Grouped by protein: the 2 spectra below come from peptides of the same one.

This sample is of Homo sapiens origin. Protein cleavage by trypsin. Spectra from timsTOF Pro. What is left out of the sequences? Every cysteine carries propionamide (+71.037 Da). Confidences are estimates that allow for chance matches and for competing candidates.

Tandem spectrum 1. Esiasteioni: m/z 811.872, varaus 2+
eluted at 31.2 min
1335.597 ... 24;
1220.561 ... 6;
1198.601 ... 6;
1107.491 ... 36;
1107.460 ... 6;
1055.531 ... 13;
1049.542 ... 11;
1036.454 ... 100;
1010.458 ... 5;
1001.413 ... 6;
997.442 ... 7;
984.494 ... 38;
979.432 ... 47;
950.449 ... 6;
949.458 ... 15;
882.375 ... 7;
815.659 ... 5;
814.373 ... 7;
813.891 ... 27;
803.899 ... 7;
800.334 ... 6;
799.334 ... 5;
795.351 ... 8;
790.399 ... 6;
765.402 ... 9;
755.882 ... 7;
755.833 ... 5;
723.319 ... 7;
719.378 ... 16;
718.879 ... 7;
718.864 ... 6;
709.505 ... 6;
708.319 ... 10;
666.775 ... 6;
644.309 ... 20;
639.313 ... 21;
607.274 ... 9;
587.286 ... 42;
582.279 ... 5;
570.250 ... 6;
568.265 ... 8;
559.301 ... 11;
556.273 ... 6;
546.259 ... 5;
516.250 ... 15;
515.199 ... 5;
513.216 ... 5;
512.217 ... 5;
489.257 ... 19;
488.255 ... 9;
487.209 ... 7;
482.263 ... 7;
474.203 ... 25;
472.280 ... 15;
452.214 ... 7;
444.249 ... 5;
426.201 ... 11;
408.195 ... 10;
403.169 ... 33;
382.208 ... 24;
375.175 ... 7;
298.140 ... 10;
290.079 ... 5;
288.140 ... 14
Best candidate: LCDLAGPSSTESESR
Estimated confidence: 99%
Other possibilities: none
Matched peaks: 288.140 = b2; 290.079 = int. CD; 375.175 = a3; 403.169 = b3; 474.203 = int. CDLA; 488.255 = a4; 516.250 = b4; 587.286 = b5; 607.274 = y5; 644.309 = b6; 708.319 = y6; 795.351 = y7; 882.375 = y8; 979.432 = y9; 1036.454 = y10; 1107.491 = y11; 1220.561 = y12; 1335.597 = y13
Likely also present: GEPAAAAAPEAGASPVEK, 2+, precursor 811.90. Ions: 426.201 = b5; 472.280 = y4; 639.313 = b8; 984.494 = y10; 1055.531 = y11

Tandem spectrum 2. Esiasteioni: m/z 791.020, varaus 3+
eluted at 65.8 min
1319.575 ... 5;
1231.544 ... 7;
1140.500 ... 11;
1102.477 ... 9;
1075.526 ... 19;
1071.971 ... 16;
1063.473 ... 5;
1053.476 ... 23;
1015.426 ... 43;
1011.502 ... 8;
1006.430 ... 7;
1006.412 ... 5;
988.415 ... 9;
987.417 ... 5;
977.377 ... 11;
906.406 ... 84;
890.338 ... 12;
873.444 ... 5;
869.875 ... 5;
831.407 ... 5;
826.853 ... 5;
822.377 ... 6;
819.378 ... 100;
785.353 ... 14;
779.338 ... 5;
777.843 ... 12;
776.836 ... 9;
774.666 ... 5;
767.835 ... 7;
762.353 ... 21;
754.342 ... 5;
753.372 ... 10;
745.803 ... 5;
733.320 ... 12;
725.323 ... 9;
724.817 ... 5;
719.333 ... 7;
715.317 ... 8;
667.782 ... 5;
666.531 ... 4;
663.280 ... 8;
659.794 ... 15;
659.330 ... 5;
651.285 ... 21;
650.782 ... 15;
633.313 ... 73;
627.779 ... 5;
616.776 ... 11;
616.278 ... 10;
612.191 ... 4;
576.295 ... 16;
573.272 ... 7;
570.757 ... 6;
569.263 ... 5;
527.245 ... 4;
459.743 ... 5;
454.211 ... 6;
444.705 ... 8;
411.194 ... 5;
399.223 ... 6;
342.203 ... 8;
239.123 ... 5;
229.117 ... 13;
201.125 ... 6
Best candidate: DLLGCFHSGTESFSGEGCQVR
Estimated confidence: 99%
Other possibilities: none
Matched peaks: 201.125 = a2; 229.117 = b2; 342.203 = b3; 399.223 = b4; 444.705 = y8-H2O²⁺; 527.245 = y9²⁺; 570.757 = y10²⁺; 573.272 = b5; 576.295 = y4; 616.278 = b11²⁺; 616.776 = b11²⁺ iso1; 633.313 = y5; 650.782 = b12-H2O²⁺; 651.285 = b12-H2O²⁺ iso1; 659.794 = b12²⁺; 733.320 = b13²⁺; 762.353 = y6; 767.835 = b14-H2O²⁺; 776.836 = b14²⁺; 785.353 = p-NH3³⁺; 819.378 = y7; 869.875 = b16²⁺; 906.406 = y8; 1006.430 = y18-H2O²⁺; 1015.426 = y18²⁺; 1053.476 = y9; 1063.473 = y19-NH3²⁺; 1071.971 = y19²⁺; 1102.477 = b10; 1140.500 = y10; 1231.544 = b11

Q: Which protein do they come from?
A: Brefeldin A-inhibited guanine nucleotide-exchange protein 3 (ARFGEF3, Q5TH69).